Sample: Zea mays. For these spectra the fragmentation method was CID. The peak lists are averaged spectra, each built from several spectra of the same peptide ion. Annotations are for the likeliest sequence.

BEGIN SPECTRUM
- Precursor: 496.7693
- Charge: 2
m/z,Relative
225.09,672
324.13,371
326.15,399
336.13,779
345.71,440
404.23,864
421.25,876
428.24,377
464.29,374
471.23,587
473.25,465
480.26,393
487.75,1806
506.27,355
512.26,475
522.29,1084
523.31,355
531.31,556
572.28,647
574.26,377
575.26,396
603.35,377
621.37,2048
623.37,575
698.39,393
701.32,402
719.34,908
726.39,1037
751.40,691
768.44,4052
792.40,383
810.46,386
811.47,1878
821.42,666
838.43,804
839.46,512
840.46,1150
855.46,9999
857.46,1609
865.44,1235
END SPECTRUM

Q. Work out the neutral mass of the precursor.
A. 991.524 Da = 2 × (m/z − 1.00728).

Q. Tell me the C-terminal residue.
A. Arginine [R].

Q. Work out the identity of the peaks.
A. 225.09 = b2; 404.23 = y3-NH3; 421.25 = y3; 428.24 = y7++; 471.23 = b4; 487.75 = precursor-H2O++; 522.29 = y4; 523.31 = y4 isotope; 572.28 = b5; 603.35 = y5-H2O; 621.37 = y5; 701.32 = b6-H2O; 719.34 = b6; 751.40 = y6-NH3; 768.44 = y6; 838.43 = y7-NH3; 855.46 = y7

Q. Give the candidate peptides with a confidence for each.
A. HSFVTFVR (0.99)

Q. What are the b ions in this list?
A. b2, b4, b5 and b6.

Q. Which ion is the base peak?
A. Identity of m/z 855.46: y7 - the last 7 residues (SFVTFVR), charge 1+.

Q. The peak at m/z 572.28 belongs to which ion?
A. It is b5 at m/z 572.28: the first 5 residues (HSFVT), charge 1+.